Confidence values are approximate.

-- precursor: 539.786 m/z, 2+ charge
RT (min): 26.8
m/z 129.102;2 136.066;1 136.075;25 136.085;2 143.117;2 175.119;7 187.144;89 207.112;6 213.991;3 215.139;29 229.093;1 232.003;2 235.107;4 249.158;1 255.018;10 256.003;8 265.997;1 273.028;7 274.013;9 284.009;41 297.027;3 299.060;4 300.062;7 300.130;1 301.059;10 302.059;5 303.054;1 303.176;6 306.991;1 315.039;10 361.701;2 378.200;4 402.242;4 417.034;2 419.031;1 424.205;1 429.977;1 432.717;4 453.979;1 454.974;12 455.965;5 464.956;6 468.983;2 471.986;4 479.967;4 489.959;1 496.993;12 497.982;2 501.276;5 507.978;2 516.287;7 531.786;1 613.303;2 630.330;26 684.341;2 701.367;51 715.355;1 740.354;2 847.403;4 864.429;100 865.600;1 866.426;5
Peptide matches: {"TLYANNVQR": 0.99}
Modifications: none | Formula: C46H75N15O15 | Matched intensity: 65% | Protein: Lysophospholipid acyltransferase LPCAT4 (LPCAT4, Q643R3) | Residues: 283-291 | Protein's organism: Homo sapiens | Residues whose order the peaks leave open: T1-L2
Annotation:
  175.119 y1
  303.176 y2
  402.242 y3
  516.287 y4
  630.330 y5
  701.367 y6
  864.429 y7
  432.717 y7 2+
  215.139 b2
  378.200 b3
  613.303 y5-NH3
  684.341 y6-NH3
  847.403 y7-NH3
  424.205 y7-NH3 2+
  187.144 a2
  207.112 int(YA-CO)
  229.093 int(NN)
  235.107 int(YA)
  300.130 int(ANN)
  136.075 Y immonium

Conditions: Organism: Homo sapiens. The technique used to fragment the peptides was HCD.